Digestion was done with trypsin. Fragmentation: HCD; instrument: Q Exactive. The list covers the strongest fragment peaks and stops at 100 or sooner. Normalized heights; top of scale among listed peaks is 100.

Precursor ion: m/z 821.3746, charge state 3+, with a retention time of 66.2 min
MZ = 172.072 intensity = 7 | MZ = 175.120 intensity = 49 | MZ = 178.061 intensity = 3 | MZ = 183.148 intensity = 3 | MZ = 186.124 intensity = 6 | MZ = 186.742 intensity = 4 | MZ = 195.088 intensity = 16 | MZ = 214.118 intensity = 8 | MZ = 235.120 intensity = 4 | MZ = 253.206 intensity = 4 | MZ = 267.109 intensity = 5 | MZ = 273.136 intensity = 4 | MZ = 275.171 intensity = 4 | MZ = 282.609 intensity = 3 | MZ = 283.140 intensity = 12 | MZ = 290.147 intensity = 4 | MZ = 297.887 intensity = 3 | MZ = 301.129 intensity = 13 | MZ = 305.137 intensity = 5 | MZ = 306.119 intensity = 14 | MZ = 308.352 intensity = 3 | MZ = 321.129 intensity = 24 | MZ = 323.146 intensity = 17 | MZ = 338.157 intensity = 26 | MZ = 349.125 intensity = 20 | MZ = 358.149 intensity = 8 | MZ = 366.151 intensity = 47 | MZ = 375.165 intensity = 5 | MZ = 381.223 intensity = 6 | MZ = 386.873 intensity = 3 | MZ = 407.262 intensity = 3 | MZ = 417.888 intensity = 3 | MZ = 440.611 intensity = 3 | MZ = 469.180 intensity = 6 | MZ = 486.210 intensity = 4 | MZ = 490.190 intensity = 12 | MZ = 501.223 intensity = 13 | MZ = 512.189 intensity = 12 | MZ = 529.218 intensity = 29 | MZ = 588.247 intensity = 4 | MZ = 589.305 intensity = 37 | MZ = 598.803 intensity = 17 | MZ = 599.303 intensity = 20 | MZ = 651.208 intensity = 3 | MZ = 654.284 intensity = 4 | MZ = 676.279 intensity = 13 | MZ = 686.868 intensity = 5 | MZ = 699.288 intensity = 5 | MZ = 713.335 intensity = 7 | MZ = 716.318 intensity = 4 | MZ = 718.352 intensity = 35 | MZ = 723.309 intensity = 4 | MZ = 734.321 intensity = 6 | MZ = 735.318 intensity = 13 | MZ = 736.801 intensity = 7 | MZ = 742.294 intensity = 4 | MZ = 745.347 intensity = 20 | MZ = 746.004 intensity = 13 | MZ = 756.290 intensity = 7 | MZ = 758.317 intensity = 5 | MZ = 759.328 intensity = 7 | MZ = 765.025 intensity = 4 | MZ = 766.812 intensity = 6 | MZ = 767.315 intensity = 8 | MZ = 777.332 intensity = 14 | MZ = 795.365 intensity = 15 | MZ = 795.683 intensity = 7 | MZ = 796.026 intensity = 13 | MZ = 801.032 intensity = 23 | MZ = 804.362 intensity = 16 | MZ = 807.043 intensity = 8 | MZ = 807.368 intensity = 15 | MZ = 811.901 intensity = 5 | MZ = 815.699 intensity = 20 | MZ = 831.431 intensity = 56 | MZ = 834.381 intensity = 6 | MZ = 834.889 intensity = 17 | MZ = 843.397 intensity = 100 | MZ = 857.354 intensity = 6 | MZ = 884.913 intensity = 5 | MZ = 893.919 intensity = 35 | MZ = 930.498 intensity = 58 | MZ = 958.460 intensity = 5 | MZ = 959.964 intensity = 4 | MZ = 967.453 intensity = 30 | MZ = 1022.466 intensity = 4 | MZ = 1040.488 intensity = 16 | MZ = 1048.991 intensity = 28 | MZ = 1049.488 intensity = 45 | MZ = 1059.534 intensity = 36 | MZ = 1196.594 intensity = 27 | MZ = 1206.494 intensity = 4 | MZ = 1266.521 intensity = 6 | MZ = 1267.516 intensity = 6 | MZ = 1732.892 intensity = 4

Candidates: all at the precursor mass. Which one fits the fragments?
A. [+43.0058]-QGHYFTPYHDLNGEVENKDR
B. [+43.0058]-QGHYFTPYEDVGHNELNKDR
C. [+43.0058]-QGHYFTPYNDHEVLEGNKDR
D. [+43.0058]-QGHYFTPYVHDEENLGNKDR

Option C: [+43.0058]-QGHYFTPYNDHEVLEGNKDR. For the b and y ions, the match counts are 12 for A, 12 for B, 21 for C and 14 for D.

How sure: strong, 85%
Marked peaks: 172.072 [b1] | 175.120 [y1] | 195.088 [int. GH] | 267.109 [int. HE] | 273.136 [int. HY-CO] | 290.147 [y2] | 301.129 [int. HY] | 338.157 [a3] | 349.125 [b3-NH3] | 358.149 [int. GHY] | 366.151 [b3] | 375.165 [int. PYN] | 490.190 [int. PYND] | 501.223 [a4] | 512.189 [b4-NH3] | 529.218 [b4] | 589.305 [y5] | 598.803 [y10++] | 599.303 [y10++ iso1] | 676.279 [b5] | 713.335 [y12++] | 718.352 [y6] | 745.347 [y18+++] | 756.290 [int. PYNDHE] | 759.328 [b6-H2O] | 766.812 [b12++] | 767.315 [b12++ iso1] | 777.332 [b6] | 815.699 [p-NH3+++] | 831.431 [y7] | 834.381 [y14-H2O++] | 834.889 [y14-NH3++] | 843.397 [y14++] | 857.354 [b7-NH3] | 884.913 [y15-H2O++] | 893.919 [y15++] | 930.498 [y8] | 958.460 [y16-H2O++] | 967.453 [y16++] | 1048.991 [y17++] | 1049.488 [y17++ iso1] | 1059.534 [y9] | 1196.594 [y10] | 1266.521 [b10] | 1267.516 [b10 iso1]